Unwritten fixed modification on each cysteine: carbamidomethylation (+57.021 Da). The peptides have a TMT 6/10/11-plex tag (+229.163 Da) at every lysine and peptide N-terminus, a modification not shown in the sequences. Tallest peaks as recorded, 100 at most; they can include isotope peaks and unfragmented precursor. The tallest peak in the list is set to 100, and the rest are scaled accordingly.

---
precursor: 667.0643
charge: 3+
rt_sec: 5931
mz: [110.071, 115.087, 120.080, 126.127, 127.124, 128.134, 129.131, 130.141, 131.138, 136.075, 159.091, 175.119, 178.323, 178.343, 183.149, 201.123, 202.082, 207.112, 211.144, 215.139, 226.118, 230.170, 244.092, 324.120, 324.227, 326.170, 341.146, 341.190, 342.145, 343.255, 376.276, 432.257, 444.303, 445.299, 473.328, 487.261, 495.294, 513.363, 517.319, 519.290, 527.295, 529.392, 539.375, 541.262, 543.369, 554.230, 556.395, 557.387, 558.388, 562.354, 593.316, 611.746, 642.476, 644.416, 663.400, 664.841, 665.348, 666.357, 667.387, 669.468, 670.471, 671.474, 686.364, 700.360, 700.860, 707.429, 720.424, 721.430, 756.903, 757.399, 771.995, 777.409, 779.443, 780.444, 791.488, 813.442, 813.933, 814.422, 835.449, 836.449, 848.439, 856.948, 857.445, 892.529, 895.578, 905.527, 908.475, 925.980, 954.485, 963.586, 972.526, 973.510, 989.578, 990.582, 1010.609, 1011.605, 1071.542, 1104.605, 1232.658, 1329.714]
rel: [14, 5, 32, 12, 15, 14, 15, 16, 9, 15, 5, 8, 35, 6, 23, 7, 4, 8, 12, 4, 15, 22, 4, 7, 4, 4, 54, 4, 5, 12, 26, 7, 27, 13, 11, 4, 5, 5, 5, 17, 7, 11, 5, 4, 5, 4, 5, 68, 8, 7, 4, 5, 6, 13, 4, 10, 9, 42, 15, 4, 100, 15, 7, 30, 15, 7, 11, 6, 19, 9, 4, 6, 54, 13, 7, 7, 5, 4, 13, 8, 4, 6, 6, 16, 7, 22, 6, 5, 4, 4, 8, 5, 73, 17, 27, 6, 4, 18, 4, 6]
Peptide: LTIIPQDPILFSGSLR
P(correct): 99%
Modifications: only the fixed ones | Elemental formula: C90[13C]4H156N21[15N]O25 | Calculated monoisotopic mass: 1998.1717 Da | Mass error: -0.3 ppm | Backbone bonds with an ion: 12 of 15 | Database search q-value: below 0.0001 | Organism: Homo sapiens
Ions assigned: b(4) at 670.471; y(9) at 989.578; b(3) at 557.387; PQD internal at 341.146; y(7) at 779.443; immonium F at 120.080; b(7) at 1010.609; b(2) at 444.303; IP-CO internal at 183.149; tag ion at 230.170; y(10) at 1104.605; y(9) iso1 at 990.582; y(5) at 519.290; y(8) at 892.529; reporter at 130.141; reporter at 129.131; b(4) iso1 at 671.474; reporter at 127.124; PQ internal at 226.118; reporter at 128.134; y(7) iso1 at 780.444; b(1) at 343.255; reporter at 126.127; IP internal at 211.144; a(3) at 529.392; reporter at 131.138; b(3) iso1 at 558.388; y(1) at 175.119; b(6) at 895.578; SL internal at 201.123; y(4) at 432.257; a(4) at 642.476; b(7) iso1 at 1011.605; y(12) at 1329.714; y(9)^2 at 495.294; b(3)-H2O at 539.375; QD internal at 244.092; TI internal at 215.139; IIP internal at 324.227; DPI internal at 326.170; y(11) at 1232.658

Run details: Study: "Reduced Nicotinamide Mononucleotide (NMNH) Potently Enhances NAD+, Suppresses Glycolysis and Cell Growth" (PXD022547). Material from Homo sapiens was analysed. Conditions of this sample: material: cultured cells. The proteins had been digested by trypsin. MS2 spectra: HCD, acquired on Orbitrap Fusion Lumos.